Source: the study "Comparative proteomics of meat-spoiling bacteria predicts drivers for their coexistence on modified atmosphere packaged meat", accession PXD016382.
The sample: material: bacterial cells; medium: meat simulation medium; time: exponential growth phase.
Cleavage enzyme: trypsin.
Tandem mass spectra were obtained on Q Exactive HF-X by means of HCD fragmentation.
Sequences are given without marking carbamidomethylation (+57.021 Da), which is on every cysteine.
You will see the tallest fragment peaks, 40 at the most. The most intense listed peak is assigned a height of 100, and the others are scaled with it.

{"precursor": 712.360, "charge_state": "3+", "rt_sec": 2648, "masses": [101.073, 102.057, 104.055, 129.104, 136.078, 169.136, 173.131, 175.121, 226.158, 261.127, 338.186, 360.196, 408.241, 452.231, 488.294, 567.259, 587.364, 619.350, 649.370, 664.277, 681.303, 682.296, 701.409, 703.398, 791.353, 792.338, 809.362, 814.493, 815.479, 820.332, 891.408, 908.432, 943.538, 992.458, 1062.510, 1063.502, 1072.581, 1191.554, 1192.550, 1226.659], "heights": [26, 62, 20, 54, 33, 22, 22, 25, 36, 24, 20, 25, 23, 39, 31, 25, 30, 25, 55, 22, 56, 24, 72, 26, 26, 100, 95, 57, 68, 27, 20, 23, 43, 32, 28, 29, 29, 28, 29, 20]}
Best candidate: none found
Measured neutral mass: 2134.058 Da